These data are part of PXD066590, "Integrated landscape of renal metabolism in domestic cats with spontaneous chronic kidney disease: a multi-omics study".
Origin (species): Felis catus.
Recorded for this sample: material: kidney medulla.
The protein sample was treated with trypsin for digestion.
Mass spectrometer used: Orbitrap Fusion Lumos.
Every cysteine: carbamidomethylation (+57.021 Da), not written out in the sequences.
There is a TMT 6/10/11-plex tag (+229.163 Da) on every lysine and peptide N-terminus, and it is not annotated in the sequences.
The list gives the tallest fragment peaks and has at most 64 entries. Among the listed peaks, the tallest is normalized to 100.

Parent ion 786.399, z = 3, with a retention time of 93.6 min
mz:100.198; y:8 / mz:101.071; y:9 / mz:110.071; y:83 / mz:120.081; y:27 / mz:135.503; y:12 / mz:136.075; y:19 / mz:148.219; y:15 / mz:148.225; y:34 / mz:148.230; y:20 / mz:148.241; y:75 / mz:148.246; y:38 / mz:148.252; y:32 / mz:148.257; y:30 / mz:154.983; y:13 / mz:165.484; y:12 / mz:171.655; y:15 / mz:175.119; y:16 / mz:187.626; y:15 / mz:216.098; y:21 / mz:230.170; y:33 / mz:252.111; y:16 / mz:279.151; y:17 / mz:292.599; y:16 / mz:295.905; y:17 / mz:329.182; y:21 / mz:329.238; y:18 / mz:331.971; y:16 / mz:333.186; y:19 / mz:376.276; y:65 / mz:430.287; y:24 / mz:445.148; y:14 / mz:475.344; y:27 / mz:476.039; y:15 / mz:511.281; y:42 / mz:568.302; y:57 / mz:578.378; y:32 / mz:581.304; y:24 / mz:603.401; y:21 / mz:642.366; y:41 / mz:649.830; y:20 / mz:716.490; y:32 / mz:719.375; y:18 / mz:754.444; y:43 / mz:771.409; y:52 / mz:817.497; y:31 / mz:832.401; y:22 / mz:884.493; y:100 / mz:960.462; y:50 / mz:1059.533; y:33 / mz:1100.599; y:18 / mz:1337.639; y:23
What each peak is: 101.07 [imm Q]; 110.07 [imm H]; 120.08 [imm F]; 136.08 [imm Y]; 175.12 [y1]; 230.17 [intact tag]; 252.11 [int HN]; 329.24 [b1]; 333.19 [y3]; 430.29 [b2]; 511.28 [b7^2+]; 568.30 [b8^2+]; 581.30 [y5]; 642.37 [b4]; 649.83 [b9^2+]; 771.41 [b5]; 832.40 [y7]; 884.49 [b6]; 960.46 [y8]; 1059.53 [y9]
Matches:
1. VTPDELHNYVQNHFTSAR: 99%
Mods: only the fixed ones
Formula: C101[13C]4H158N29[15N]O32
Theoretical neutral mass: 2356.1763 Da
Explained intensity: 48%
Bonds covered: 13 of 17
Taxon: Felis catus